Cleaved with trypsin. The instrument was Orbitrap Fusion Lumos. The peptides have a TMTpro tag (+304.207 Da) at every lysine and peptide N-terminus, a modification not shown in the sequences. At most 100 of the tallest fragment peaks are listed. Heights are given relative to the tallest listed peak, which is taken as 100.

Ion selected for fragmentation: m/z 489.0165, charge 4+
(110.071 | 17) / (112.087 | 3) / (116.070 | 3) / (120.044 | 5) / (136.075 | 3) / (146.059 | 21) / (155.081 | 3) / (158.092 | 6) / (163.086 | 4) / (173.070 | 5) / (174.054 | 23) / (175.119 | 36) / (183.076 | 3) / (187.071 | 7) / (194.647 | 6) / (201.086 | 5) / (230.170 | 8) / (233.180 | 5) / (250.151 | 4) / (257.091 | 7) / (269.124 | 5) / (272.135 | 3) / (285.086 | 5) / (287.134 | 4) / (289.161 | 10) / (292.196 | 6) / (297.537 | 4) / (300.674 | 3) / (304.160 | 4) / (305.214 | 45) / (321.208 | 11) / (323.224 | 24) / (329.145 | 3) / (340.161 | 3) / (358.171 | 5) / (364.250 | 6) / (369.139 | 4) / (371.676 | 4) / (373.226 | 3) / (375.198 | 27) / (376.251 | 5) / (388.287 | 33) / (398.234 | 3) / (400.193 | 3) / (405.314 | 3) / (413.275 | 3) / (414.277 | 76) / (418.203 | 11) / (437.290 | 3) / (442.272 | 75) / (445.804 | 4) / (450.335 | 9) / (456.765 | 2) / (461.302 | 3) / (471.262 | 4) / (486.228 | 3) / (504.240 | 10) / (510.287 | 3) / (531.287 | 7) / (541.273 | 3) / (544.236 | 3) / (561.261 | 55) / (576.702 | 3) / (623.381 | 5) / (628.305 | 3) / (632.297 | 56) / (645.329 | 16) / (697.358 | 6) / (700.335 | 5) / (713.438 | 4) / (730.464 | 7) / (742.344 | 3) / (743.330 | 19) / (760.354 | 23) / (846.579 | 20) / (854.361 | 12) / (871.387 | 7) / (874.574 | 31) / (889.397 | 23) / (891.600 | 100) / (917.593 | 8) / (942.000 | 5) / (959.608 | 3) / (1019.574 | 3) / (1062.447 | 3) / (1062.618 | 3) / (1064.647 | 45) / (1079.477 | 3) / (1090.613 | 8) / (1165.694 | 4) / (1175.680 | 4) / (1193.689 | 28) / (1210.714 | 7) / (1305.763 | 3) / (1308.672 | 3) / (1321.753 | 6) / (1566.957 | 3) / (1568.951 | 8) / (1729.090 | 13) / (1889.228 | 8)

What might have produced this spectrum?
HKW(+3.99)EQAGEAER
Confidence in the match: 0.90
Alternative assignments: -

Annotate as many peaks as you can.
y1 +R 175.119
y2 +E 304.160
y3 +A 375.198
y4 +E 504.240
y5 +G 561.261
y6 +A 632.297
y7 +Q 760.354
y8 +E 889.397
y9 +W(+3.99) 1079.477
b1 +H 442.272
b2 +K 874.574
b2^3+ 292.196
b3 +W(+3.99) 1064.647
b4 +E 1193.689
b5 +Q 1321.753
y1-NH3 158.092
y2-NH3 287.134
y3-NH3 358.171
y4-H2O 486.228
y5-NH3 544.236
y7-H2O 742.344
y7-NH3 743.330
y7-H2O^2+ 371.676
y8-H2O 871.387
y9-NH3 1062.447
b4-H2O 1175.680
a1 414.277
a2 846.579
a4 1165.694
int EA-H2O 183.076
int GE 187.071
int EA 201.086
int EQA 329.145
int KW(+3.99) 623.381
immonium H 110.071
immonium R-NH3 112.087
intact tag 305.214

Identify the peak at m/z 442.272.
The peak at m/z 442.272 comes from b1, that is, the first residue (H), charge 1+.

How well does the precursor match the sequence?
The calculated m/z equals 489.0163; accordingly, the error equals +0.4 ppm.

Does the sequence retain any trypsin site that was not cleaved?
1: after K2.